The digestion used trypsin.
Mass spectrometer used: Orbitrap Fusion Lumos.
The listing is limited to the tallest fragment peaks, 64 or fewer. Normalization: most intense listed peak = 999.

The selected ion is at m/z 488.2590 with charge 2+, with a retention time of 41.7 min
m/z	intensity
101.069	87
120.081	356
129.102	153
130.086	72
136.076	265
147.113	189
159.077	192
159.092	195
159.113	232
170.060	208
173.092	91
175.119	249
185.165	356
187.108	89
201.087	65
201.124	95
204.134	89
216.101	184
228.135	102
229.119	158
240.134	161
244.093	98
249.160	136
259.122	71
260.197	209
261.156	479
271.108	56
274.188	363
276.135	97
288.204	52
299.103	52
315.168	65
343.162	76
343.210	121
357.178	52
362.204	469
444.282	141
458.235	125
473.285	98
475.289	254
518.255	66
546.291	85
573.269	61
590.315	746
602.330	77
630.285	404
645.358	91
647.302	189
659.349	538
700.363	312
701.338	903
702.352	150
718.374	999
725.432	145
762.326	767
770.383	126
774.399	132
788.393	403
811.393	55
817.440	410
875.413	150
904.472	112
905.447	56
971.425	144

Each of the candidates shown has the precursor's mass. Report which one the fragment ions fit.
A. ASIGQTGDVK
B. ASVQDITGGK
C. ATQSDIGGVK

B. Number of matched b and y ions: 4 for A, 10 for B and 3 for C.

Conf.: high
Fragment ions: {"147.113": "y1", "204.134": "y2", "261.156": "y3", "362.204": "y4", "475.289": "y5", "590.315": "y6", "718.374": "y7", "817.440": "y8", "904.472": "y9", "159.077": "b2", "129.102": "y1-H2O", "130.086": "y1-NH3", "187.108": "y2-NH3", "700.363": "y7-H2O", "240.134": "b3-H2O", "811.393": "b9-H2O", "201.124": "int. DI-CO", "228.135": "int. VQ", "229.119": "int. DI", "244.093": "int. QD", "315.168": "int. SVQ", "343.162": "int. VQD", "357.178": "int. QDI"}